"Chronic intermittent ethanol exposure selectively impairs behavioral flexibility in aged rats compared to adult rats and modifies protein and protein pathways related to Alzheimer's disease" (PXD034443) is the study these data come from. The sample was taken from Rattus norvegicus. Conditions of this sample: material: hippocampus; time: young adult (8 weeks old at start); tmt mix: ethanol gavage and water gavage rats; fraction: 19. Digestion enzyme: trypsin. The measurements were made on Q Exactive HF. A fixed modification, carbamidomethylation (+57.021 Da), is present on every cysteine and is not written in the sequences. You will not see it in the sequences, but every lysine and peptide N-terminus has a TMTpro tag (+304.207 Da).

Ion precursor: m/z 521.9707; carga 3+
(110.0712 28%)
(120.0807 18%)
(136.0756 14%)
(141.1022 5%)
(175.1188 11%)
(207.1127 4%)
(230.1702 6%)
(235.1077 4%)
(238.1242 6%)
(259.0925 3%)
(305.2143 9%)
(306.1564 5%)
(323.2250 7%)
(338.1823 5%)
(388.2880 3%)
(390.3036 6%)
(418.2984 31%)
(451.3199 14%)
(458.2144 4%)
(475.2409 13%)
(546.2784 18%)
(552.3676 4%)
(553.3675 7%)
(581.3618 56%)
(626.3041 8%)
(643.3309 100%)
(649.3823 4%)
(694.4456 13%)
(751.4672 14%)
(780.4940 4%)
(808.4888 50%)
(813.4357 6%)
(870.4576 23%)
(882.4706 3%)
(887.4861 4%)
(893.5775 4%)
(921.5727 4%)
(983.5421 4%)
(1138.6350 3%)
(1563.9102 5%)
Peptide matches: {"LYLGGLPAHYR": 0.99}
Formula: C68[13C]7H115N17[15N]2O17 | Calculated monoisotopic mass: 1562.8894 Da | Intensity explained: 83% | Bond coverage: 10 of 10
Marked peaks: Imm-H 110.0712; Imm-Y 136.0756; y1 175.1188; y3^2+ 238.1242; cleaved tag 305.2143; int. PAH 306.1564; y2 338.1823; a1 390.3036; b1 418.2984; y3-NH3 458.2144; y3 475.2409; y4 546.2784; a2 553.3675; b2 581.3618; y5-NH3 626.3041; y5 643.3309; b3 694.4456; b4 751.4672; a5 780.4940; b5 808.4888; y7 813.4357; y8 870.4576; a6 893.5775; b6 921.5727; y9 983.5421